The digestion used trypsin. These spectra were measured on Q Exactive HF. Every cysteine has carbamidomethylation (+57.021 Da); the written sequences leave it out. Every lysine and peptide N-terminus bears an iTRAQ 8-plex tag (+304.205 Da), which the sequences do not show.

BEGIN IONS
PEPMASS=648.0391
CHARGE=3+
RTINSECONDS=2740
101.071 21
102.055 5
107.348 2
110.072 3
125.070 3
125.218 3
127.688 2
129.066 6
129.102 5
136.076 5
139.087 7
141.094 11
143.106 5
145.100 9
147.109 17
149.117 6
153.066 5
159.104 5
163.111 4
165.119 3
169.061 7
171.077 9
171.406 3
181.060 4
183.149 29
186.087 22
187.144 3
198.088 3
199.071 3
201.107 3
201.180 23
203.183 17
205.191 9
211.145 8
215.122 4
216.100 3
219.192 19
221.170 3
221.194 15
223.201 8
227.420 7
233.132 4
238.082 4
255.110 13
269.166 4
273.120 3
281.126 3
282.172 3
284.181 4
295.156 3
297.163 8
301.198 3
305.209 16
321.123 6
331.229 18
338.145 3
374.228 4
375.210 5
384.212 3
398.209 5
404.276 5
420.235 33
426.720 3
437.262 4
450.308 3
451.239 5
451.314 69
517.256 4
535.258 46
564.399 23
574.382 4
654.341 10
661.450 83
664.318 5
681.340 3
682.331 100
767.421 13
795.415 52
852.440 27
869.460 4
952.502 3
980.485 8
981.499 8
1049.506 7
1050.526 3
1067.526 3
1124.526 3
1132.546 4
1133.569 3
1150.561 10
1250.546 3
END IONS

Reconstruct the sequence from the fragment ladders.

The precursor at m/z 648.0391 with charge 3+ has a neutral mass of 1941.095 Da.

Beginning at water plus a proton (19.018), read the y ions from the C-terminus:
y1 451.314: +432.296 = K(+304.21)
y2 564.399: +113.085 = L/I
y3 661.450: +97.051 = P
Subtracting the last y ion from MH+: 1280.65 = unidentified residues

b series | from N-terminus | start H+ (1.007):
b1 420.235: +419.228 = a gap consistent with D, after taking off the terminal +304.21
b2 535.258: +115.023 = D
b3 682.331: +147.073 = F
b4 795.415: +113.084 = L/I
b5 852.440: +57.025 = G
b6 980.485: +128.045 = Q
b7 1067.526: +87.041 = S

From b 1067.526, y 661.450 and the neutral mass: 214.13 = maybe L/I + T; order not shown

Result: <gap 419.228>DFLGQS<gap 214.13>PLK, incomplete where a mass is shown. Mass does not tell L from I, so L stands for either.

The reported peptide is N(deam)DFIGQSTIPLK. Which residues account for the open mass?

(itraq8)-N(deam) accounts for the 419.228 gap (calc. 419.232).
TI accounts for the 214.13 gap (calc. 214.132).
Calculated mass 1941.103 Da; observed 1941.095 Da.

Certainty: 99%
Explained peaks: 682.331: b(3)+, 661.450: y(3)+, 451.314: y(1)+, 795.415: b(4)+, 535.258: b(2)+, 420.235: b(1)+, 183.149: IP-CO internal, 852.440: b(5)+, 564.399: y(2)+, 186.087: GQ internal, 101.071: imm(Q), 331.229: y(3)++, 305.209: cleaved tag, 767.421: a(4)+, 1150.561: b(8)-H2O+, 654.341: a(3)+, 211.145: IP internal, 980.485: b(6)+, 1049.506: b(7)-H2O+, 664.318: b(3)-H2O+, 517.256: b(2)-H2O+, 273.120: GQS internal, 1067.526: b(7)+, 952.502: a(6)+